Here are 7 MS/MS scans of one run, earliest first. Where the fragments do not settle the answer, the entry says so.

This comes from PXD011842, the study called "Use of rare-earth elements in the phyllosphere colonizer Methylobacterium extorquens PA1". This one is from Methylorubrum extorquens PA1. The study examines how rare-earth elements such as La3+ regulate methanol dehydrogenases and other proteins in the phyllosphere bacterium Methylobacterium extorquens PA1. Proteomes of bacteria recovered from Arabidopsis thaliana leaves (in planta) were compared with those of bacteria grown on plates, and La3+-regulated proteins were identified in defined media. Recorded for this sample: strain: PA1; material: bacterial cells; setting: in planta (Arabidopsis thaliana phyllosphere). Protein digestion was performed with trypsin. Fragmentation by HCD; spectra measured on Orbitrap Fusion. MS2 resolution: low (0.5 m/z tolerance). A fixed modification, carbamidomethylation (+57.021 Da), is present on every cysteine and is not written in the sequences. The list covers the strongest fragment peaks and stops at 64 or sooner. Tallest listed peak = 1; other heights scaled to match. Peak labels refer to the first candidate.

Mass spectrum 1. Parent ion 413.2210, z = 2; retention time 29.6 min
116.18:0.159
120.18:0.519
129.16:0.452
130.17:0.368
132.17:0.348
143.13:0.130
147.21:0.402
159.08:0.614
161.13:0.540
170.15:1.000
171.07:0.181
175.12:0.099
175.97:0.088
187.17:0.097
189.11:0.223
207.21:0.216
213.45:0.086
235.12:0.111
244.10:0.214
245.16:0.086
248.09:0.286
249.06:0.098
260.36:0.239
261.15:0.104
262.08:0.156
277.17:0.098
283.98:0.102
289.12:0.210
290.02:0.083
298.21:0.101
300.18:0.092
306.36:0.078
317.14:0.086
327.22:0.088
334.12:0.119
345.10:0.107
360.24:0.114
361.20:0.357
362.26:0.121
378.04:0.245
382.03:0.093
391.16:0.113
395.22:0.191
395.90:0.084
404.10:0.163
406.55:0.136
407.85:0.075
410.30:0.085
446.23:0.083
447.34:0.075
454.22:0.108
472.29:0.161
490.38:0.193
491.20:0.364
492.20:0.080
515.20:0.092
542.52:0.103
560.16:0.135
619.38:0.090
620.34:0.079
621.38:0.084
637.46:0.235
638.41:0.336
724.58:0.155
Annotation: imm. F (120.18); y1-H2O (129.16); y1 (147.21); a2 (161.13); b2 (189.11); y2 (260.36); y3 (361.20); y3 13C (362.26); y4 (490.38); y5-H2O (619.38); y5 (637.46); y6 (724.58)
Proposed peptide: TSFETLK
Probability correct: 95%
Other contenders: nothing close
Mods: none
Chemical formula: C37H60N8O13
Calculated monoisotopic mass: 824.4280 Da
Mass error: -0.6 ppm
Bond coverage: 6 of 6
Stretches of unproven order: none

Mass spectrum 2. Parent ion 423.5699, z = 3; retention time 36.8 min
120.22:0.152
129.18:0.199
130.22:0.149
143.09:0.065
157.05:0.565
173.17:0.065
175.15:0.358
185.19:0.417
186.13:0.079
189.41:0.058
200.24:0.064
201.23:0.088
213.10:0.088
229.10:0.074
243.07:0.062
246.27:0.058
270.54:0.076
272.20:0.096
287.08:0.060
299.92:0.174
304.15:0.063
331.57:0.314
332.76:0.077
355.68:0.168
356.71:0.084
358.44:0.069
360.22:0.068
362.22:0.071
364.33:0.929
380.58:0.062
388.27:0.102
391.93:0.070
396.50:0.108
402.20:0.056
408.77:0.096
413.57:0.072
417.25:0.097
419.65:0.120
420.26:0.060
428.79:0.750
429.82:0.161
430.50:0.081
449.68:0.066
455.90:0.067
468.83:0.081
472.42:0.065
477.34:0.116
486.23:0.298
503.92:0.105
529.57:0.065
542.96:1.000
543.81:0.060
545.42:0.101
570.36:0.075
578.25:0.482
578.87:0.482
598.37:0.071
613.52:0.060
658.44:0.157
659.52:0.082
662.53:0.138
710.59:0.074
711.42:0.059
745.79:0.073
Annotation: a2 or y1-H2O (157.05); y1 (175.15); b2 (185.19); y2 (304.15); y6(2+) (364.33); y3 (417.25); y7(2+) (428.79); y8-H2O(2+) (477.34); y8(2+) (486.23); y9(2+) (542.96); y10(2+) (578.25)
Proposed peptide: LALDEPGRIER
Probability correct: 99%
Other contenders: nothing close
Mods: none
Chemical formula: C54H93N17O18
Calculated monoisotopic mass: 1267.6884 Da
Mass error: -0.5 ppm
Bond coverage: 8 of 10
Stretches of unproven order: P6-R8

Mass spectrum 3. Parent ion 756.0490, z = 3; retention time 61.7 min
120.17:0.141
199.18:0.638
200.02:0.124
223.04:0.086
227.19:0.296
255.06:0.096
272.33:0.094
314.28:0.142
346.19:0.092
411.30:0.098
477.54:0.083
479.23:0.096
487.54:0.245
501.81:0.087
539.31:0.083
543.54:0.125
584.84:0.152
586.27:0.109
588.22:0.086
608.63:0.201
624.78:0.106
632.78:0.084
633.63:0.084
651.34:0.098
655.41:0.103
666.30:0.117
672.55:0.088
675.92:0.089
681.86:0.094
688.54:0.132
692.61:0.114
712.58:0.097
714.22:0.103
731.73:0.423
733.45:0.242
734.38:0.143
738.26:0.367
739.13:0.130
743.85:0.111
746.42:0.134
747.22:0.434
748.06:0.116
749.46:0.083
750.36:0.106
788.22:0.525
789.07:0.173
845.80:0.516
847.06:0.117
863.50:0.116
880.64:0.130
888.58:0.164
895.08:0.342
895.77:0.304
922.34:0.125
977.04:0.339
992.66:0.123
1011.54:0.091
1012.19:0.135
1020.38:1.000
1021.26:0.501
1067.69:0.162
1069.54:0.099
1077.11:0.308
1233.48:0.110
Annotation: a2 (199.18); b2 (227.19); b3 (314.28); y12(2+) (624.78); b12(2+) (666.30); y14(2+) (731.73); y15(2+) (788.22); y16(2+) (845.80); y8 (863.50); y17(2+) (895.08); y19(2+) (1020.38)
Proposed peptide: ILSYVDIGRQEGAECLTGGAR isolated at M+1
Probability correct: 90%
Other contenders: nothing close
Mods: only the fixed ones
Chemical formula: C95H157N29O33S
Calculated monoisotopic mass: 2264.1219 Da
Bond coverage: 9 of 20
Stretches of unproven order: G8-R9, Q10-G12, E14-R21

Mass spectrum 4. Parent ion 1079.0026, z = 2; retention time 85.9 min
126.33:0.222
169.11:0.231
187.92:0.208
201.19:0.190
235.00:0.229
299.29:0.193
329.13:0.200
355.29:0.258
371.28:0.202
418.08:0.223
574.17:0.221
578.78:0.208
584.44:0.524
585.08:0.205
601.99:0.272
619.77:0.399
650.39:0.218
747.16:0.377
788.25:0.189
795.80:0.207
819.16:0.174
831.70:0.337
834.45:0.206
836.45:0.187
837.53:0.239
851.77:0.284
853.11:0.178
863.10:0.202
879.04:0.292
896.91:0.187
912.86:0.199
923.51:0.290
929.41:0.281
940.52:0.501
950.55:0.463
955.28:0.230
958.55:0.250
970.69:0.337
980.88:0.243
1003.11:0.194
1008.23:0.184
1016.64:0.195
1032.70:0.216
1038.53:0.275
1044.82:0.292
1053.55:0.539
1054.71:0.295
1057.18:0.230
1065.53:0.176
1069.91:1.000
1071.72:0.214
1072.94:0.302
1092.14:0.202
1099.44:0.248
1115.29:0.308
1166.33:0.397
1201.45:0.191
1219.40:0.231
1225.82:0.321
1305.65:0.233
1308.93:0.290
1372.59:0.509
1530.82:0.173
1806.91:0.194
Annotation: no ion series assigned
Proposed peptide: unassigned

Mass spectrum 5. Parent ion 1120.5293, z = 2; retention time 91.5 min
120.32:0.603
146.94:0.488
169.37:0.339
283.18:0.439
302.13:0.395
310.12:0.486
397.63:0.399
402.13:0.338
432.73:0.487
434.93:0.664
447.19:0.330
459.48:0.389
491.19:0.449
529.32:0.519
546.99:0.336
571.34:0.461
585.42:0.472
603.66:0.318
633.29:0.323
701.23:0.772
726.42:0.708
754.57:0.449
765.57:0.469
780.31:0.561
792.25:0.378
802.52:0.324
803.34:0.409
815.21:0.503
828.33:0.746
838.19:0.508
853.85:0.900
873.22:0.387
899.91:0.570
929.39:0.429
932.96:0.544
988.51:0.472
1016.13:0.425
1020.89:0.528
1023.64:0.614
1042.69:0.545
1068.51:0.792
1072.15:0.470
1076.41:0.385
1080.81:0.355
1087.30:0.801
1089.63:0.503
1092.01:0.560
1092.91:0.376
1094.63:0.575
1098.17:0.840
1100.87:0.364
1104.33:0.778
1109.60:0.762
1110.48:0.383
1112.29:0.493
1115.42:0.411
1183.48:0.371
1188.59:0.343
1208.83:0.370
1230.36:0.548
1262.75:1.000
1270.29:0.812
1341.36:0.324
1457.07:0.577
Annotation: no ion series assigned
Proposed peptide: no peptide assigned

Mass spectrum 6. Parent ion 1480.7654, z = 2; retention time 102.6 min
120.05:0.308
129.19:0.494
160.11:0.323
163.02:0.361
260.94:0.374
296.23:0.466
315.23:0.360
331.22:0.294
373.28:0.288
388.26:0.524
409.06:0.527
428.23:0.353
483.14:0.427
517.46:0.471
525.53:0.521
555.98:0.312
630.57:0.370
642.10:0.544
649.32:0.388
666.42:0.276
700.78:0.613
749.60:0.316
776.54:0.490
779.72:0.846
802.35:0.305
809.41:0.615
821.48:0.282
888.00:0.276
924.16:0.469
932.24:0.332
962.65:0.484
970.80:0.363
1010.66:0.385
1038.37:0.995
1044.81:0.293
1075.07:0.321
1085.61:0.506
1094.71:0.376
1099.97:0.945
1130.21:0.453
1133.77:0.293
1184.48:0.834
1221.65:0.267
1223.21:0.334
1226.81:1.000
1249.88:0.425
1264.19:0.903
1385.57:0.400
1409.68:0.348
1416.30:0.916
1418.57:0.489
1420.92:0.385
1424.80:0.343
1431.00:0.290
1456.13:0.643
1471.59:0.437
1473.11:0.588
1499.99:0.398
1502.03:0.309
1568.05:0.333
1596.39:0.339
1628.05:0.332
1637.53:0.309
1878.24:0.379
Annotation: no ion series assigned
Proposed peptide: none found

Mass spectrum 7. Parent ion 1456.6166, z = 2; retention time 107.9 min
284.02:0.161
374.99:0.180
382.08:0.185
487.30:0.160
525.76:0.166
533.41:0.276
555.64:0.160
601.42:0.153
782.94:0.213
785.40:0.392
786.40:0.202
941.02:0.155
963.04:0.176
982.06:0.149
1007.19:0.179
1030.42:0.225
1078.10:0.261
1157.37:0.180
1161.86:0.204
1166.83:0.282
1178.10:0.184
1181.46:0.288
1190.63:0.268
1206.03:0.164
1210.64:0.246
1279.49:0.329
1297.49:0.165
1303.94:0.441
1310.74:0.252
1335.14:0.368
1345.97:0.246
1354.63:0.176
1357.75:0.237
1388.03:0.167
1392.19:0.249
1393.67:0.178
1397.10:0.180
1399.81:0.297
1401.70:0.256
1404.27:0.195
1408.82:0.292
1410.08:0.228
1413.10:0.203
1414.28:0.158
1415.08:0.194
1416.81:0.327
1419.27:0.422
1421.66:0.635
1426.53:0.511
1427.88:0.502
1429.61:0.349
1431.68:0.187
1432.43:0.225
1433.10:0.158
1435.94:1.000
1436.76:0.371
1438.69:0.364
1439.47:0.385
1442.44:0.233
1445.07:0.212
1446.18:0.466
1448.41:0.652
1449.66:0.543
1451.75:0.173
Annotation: b5 or y4-NH3 (487.30); y5 (601.42); y7 (785.40); parent-NH3(2+) (1448.41)
Proposed peptide: ADANDWLYWFDSSYDYDPSPDLEK
Probability correct: 55%
Other contenders: nothing close